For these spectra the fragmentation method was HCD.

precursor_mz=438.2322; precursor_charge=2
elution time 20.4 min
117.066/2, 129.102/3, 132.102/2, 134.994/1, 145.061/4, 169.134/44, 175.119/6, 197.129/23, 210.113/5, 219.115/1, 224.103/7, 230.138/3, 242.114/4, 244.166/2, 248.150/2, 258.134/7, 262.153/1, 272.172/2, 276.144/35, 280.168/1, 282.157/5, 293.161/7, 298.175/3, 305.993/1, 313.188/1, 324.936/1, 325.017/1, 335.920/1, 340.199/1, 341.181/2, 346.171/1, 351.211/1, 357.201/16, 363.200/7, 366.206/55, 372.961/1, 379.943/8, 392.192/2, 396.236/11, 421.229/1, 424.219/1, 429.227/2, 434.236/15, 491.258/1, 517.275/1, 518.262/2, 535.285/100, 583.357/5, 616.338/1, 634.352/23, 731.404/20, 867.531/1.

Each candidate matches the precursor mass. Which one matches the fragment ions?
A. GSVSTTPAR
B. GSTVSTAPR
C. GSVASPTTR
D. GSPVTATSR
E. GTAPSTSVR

GSPVTATSR, choice D. Ion matches (b and y): 4 for A, 5 for B, 4 for C, 11 for D and 1 for E.

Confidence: 99%
Peak annotations: 117.066 [a2]; 145.061 [b2]; 169.134 [PV-CO internal]; 175.119 [y1]; 197.129 [PV internal]; 224.103 [b3-H2O]; 242.114 [b3]; 262.153 [y2]; 280.168 [PVT-H2O internal]; 298.175 [PVT internal]; 313.188 [a4]; 341.181 [b4]; 346.171 [y3-NH3]; 357.201 [y7-H2O 2+]; 363.200 [y3]; 366.206 [y7 2+]; 424.219 [b5-H2O]; 429.227 [precursor-H2O 2+]; 434.236 [y4]; 517.275 [y5-H2O]; 518.262 [y5-NH3]; 535.285 [y5]; 616.338 [y6-H2O]; 634.352 [y6]; 731.404 [y7]